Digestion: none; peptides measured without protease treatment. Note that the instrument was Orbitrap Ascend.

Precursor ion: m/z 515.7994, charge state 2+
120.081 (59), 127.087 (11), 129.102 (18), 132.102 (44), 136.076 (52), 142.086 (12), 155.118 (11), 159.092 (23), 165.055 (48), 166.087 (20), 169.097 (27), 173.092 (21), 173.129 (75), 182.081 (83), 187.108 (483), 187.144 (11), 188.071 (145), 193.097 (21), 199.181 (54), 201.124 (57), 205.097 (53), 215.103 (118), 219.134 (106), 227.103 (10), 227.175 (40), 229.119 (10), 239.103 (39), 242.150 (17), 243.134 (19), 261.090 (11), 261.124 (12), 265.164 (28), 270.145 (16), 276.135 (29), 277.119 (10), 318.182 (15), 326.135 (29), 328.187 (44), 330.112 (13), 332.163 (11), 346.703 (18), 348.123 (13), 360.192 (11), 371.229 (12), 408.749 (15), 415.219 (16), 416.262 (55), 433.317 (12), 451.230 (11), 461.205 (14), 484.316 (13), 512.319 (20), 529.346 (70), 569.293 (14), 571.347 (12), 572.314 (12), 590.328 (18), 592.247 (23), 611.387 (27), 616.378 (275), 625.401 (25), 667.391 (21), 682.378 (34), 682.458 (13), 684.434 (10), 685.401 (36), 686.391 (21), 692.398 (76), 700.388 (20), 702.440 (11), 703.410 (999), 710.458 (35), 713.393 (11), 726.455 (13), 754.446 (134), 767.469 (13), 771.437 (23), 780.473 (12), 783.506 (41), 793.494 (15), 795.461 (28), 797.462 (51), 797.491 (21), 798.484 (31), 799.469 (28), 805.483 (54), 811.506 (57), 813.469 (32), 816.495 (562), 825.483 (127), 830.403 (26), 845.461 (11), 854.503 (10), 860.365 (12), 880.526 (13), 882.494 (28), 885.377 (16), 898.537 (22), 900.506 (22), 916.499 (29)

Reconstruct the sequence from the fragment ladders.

The precursor sits at m/z 515.7994 with charge 2+, so the neutral mass is 1029.584 Da.

y series, read from the C-terminus, beginning at water plus a proton (19.018):
y1 132.102: +113.084 = L/I
y3 416.262: +284.160 = possibly Q + R (order not shown)
y4 529.346: +113.084 = L/I
y5 616.378: +87.032 = S
y6 703.410: +87.032 = S
y7 816.495: +113.085 = L/I
The last y ion falls 214.10 short of MH+, which corresponds to possibly D + V (order not shown)

b series | from N-terminus | start H+ (1.007):
b2 215.103: +214.096 = possibly D + V (order not shown)
b3 328.187: +113.084 = L/I
b4 415.219: +87.032 = S
b? 771.437: +356.218 = a gap (residues unknown)
From the last b ion to the whole peptide (MH+ - H2O): 241.14 = possibly L/I + Q (order not shown)

b 771.437 plus y 416.262 differs from the neutral mass plus two protons by 156.10 = R
b 771.437 plus y 132.102 differs from the neutral mass plus two protons by 128.06 = Q

Together the steps give <214.096>LSSLRQL, with each open stretch written as its mass. Read L as L or I.

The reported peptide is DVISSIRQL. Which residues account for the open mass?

214.096: DV, 214.095 by calculation
Peptide mass: 1029.582 Da (calculated).

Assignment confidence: very strong, 99%
Matched peaks: y1 +L = 132.102 | y3 +RQ = 416.262 | y4 +I = 529.346 | y5 +S = 616.378 | y6 +S = 703.410 | y7 +I = 816.495 | y7++ = 408.749 | b2 +DV = 215.103 | b3 +I = 328.187 | b4 +S = 415.219 | b7 +SIR = 771.437 | y2-H2O = 242.150 | y2-NH3 = 243.134 | y4-NH3 = 512.319 | y6-H2O = 685.401 | y7-H2O = 798.484 | y7-NH3 = 799.469 | y8-NH3 = 898.537 | a2 = 187.108 | internal-IS-CO = 173.129 | internal-IS = 201.124